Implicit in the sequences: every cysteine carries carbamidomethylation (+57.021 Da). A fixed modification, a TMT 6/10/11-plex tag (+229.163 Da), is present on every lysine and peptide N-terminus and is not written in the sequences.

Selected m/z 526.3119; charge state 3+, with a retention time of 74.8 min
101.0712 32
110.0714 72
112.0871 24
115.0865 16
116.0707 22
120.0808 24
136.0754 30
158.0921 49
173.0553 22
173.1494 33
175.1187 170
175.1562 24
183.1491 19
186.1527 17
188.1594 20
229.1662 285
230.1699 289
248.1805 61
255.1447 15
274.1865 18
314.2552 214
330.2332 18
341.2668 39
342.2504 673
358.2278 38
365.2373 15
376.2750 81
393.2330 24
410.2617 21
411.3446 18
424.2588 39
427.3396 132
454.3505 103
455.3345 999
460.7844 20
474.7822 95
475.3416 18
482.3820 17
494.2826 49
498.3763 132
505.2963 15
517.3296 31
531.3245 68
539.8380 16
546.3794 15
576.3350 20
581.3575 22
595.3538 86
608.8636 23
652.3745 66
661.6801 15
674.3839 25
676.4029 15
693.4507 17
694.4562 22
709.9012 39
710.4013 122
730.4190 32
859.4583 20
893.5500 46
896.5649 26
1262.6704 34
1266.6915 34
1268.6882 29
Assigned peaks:
| m/z | ion |
|---|---|
| 175.1187 | y1+ |
| 274.1865 | y2+ |
| 730.4190 | y6+ |
| 859.4583 | y7+ |
| 608.8636 | y8++ |
| 424.2588 | b3++ |
| 474.7822 | b4++ |
| 531.3245 | b5++ |
| 595.3538 | b6++ |
| 652.3745 | b7++ |
| 158.0921 | y1-NH3+ |
| 101.0712 | imm(Q) |
| 112.0871 | imm(R-NH3) |
| 230.1699 | whole tag |
Interpretation: MKETLQNVR - fairly confident
Modified residues: only the fixed ones; Mass error: -2.1 ppm; Bond coverage: 8 of 8; Protein's organism: Mus musculus; Observed mass: 1575.914 Da; Order taken from the database: none

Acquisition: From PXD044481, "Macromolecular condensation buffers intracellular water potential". The biological source of the sample is Mus musculus. The sample: material: primary lung fibroblasts; tmt channels: control, hypoosmotic, hyperosmotic, low temperature, high temperature (duplicates) mixed in one run. Digestion of the proteins employed trypsin. The measurements used Q Exactive as the mass spectrometer and HCD for fragmentation.